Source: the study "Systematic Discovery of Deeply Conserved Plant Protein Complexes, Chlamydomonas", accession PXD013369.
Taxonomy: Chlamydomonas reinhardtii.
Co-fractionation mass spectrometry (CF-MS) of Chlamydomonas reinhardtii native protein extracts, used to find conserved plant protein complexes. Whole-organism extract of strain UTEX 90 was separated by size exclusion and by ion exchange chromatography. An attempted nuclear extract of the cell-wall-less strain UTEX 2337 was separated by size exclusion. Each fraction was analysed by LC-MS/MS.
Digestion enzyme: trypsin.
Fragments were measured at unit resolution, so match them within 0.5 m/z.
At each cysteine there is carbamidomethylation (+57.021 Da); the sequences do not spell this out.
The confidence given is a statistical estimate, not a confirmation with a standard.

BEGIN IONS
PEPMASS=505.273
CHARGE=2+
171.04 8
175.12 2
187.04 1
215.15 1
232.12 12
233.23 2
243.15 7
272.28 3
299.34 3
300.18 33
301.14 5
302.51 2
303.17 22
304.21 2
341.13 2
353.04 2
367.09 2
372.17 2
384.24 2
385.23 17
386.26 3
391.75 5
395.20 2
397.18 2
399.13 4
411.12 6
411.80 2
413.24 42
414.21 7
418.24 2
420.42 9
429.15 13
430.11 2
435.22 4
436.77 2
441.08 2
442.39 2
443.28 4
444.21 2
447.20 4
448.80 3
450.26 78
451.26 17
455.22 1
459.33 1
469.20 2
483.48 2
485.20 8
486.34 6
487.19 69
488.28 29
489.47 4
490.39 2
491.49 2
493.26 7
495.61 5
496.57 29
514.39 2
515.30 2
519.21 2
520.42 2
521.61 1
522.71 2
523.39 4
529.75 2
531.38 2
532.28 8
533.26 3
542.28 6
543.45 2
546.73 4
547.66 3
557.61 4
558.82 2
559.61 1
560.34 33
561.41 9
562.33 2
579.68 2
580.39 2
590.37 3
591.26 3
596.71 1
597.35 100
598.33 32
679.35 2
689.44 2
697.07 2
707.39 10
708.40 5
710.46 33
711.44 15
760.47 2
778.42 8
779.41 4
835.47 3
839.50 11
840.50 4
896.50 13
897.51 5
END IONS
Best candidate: LGELFFAGR
Estimated probability: 99%
Theoretical neutral mass: 1008.5393 Da
Matched intensity: 68%
Backbone bonds with an ion: 8 of 8
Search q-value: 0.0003
Species: Chlamydomonas reinhardtii
Precursor neutral mass: 1008.531 Da
Ions assigned: 597.35 y(5)+ | 450.26 y(4)+ | 413.24 b(4)+ | 710.46 y(6)+ | 560.34 b(5)+ | 300.18 b(3)+ | 598.33 y(5)+ isotope | 496.57 prec-H2O++ | 303.17 y(3)+ | 385.23 a(4)+ | 451.26 y(4)+ isotope | 711.44 y(6)+ isotope | 896.50 y(8)+ | 232.12 y(2)+ | 839.50 y(7)+ | 707.39 b(6)+ | 561.41 b(5)+ isotope | 420.42 y(7)++ | 171.04 b(2)+ | 778.42 b(7)+ | 532.28 a(5)+ | 414.21 b(4)+ isotope | 542.28 b(5)-H2O+ | 897.51 y(8)+ isotope | 708.40 b(6)+ isotope | 840.50 y(7)+ isotope | 779.41 b(7)+ isotope | 448.80 y(8)++ | 835.47 b(8)+ | 760.47 b(7)-H2O+ | 689.44 b(6)-H2O+ | 175.12 y(1)+ | 543.45 b(5)-H2O+ isotope